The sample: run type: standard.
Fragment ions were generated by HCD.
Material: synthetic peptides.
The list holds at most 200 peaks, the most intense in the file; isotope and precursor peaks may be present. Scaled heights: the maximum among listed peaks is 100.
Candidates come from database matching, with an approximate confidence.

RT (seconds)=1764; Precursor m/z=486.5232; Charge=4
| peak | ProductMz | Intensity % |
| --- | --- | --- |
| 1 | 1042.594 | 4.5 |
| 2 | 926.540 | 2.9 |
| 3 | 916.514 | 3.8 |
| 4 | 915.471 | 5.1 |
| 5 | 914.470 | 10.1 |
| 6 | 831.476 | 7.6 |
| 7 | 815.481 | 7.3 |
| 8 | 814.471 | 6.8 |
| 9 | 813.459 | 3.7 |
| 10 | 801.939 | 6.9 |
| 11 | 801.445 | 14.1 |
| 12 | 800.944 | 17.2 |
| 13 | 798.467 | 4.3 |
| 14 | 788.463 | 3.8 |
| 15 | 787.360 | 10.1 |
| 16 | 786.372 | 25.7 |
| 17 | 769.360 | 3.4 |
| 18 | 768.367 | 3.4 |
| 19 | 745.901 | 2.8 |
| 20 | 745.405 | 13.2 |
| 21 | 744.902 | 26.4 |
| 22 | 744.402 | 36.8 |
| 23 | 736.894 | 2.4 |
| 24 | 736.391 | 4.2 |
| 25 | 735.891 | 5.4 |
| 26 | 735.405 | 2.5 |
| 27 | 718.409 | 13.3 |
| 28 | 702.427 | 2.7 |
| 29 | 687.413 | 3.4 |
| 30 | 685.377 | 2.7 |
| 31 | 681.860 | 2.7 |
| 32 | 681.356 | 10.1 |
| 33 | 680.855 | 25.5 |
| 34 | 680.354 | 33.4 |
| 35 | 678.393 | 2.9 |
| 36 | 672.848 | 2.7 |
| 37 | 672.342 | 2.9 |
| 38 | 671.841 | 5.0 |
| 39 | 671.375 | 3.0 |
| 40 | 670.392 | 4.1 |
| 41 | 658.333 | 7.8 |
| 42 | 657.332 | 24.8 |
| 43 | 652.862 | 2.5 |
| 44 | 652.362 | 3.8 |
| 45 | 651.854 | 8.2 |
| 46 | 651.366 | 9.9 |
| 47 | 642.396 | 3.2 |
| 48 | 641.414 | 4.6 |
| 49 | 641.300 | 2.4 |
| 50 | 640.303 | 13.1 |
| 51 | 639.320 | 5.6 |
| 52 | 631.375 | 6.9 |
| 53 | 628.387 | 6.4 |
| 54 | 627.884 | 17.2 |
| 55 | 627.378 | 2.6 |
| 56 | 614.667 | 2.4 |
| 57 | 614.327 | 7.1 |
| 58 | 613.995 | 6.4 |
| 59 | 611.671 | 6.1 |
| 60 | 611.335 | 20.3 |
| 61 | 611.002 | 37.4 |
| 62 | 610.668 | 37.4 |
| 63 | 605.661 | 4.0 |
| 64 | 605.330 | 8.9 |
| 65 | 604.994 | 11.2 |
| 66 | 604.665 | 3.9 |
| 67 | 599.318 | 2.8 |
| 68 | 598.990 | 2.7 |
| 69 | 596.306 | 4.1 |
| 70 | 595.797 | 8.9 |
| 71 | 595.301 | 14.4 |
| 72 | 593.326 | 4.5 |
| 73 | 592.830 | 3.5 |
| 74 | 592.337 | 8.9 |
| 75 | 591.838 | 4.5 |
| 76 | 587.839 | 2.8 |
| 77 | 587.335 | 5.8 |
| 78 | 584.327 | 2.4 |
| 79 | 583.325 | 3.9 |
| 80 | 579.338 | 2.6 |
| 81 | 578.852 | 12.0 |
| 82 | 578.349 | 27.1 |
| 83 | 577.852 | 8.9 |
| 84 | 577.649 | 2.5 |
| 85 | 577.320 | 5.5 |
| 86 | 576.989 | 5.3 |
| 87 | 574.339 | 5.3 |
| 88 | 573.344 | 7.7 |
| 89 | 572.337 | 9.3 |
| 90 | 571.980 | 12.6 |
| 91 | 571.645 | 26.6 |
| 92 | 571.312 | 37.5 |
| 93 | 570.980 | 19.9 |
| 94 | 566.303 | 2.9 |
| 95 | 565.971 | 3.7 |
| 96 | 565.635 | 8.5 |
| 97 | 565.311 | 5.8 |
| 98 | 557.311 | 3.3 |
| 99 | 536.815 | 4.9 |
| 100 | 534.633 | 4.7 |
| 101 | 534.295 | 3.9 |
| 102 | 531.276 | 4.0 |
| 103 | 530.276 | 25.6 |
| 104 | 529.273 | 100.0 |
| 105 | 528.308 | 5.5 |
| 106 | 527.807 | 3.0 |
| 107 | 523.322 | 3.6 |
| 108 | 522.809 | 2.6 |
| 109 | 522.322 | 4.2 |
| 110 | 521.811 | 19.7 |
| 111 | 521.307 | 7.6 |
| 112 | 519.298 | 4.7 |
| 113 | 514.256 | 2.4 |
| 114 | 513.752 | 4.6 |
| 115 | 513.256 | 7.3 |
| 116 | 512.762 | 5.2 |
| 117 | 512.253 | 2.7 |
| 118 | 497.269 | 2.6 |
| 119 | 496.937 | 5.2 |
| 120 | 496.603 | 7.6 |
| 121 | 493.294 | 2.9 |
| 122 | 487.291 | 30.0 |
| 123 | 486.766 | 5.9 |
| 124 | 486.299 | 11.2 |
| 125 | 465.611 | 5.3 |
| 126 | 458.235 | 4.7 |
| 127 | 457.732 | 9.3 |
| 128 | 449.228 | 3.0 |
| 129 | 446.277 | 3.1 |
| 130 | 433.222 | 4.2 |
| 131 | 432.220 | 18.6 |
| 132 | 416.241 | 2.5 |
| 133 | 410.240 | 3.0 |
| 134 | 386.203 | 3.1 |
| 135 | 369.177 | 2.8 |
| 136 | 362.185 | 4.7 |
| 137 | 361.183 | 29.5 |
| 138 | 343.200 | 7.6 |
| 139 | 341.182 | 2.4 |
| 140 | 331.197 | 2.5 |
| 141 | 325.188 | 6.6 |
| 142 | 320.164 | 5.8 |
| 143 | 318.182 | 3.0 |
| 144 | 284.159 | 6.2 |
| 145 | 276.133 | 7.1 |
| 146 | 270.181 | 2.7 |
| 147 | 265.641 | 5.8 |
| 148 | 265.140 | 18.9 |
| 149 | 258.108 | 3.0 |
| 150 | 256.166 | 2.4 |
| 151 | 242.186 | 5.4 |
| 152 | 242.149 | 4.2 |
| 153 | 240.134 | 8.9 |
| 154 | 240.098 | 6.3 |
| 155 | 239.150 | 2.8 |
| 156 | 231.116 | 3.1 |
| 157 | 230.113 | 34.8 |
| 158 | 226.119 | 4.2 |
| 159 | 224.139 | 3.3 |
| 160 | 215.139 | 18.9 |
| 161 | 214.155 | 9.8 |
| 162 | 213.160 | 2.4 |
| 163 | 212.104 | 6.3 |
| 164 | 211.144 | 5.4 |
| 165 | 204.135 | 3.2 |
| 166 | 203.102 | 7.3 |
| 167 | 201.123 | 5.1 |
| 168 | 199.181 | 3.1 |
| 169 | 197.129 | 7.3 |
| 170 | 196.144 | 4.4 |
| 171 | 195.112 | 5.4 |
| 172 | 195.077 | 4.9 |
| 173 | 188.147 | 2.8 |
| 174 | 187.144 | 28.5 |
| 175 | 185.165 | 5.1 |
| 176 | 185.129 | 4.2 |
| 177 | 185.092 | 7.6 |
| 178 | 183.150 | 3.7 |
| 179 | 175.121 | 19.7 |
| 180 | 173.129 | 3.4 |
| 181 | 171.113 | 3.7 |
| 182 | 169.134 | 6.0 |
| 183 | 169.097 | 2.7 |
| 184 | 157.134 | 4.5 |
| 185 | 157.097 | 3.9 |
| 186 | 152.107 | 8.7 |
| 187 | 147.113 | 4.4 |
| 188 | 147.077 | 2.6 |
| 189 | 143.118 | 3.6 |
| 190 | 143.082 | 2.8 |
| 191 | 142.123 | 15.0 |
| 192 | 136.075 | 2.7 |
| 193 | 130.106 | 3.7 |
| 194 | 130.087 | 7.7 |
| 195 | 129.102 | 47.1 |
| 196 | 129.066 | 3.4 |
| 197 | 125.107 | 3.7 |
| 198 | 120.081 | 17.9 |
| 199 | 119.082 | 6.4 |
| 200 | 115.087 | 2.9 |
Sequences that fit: {"LTQIKGLFQKEQPAGER": "99%"}
Precursor neutral mass: 1942.064 Da
Assigned peaks:
- 175.121: y1 +R
- 361.183: y3 +GE
- 432.220: y4 +A
- 529.273: y5 +P
- 265.140: y5^2
- 657.332: y6 +Q
- 786.372: y7 +E
- 914.470: y8 +K
- 595.301: y10^2 +FQ
- 680.354: y12^2 +GL
- 744.402: y13^2 +K
- 496.603: y13^3
- 800.944: y14^2 +I
- 534.295: y14^3
- 576.989: y15^3 +Q
- 610.668: y16^3 +T
- 215.139: b2 +LT
- 343.200: b3 +Q
- 528.308: b14^3
- 639.320: y6-H2O
- 640.303: y6-NH3
- 320.164: y6-H2O^2
- 768.367: y7-H2O
- 449.228: y8-NH3^2
- 512.762: y9-H2O^2
- 513.256: y9-NH3^2
- 671.841: y12-NH3^2
- 735.891: y13-NH3^2
- 197.129: b2-H2O
- 325.188: b3-H2O
- 187.144: a2
- 129.066: int(AG)
- 143.118: int(GL-CO)
- 169.097: int(PA)
- 171.113: int(GL)
- 212.104: int(TQ-H2O)
- 214.155: int(QI-CO)
- 226.119: int(QP)
- 230.113: int(TQ)
- 240.098: int(EQ-H2O)
- 242.149: int(QI)
- 242.186: int(IK)
- 258.108: int(EQ)
- 276.133: int(FQ)
- 318.182: int(GLF)
- 386.203: int(QKE)
- 446.277: int(KGLF)
- 120.081: immonium F
- 188.147: a2 isotope
- 231.116: int(TQ) isotope
- 265.641: y5^2 isotope
- 362.185: y3 isotope
- 433.222: y4 isotope
- 496.937: y13^3 isotope
- 497.269: y13^3 2nd isotope
- 530.276: y5 isotope
- 531.276: y5 2nd isotope
- 534.633: y14^3 isotope
- 577.320: y15^3 isotope
- 577.649: y15^3 2nd isotope
- 611.002: y16^3 isotope
- 611.335: y16^3 2nd isotope
- 611.671: y16^3 3rd isotope
- 658.333: y6 isotope
- 672.342: y12-NH3^2 isotope
- 672.848: y12-NH3^2 2nd isotope
- 680.855: y12^2 isotope
- 681.356: y12^2 2nd isotope
- 681.860: y12^2 3rd isotope
- 736.391: y13-NH3^2 isotope
- 736.894: y13-NH3^2 2nd isotope
- 744.902: y13^2 isotope
- 745.405: y13^2 2nd isotope
- 745.901: y13^2 3rd isotope
- 801.445: y14^2 isotope
- 915.471: y8 isotope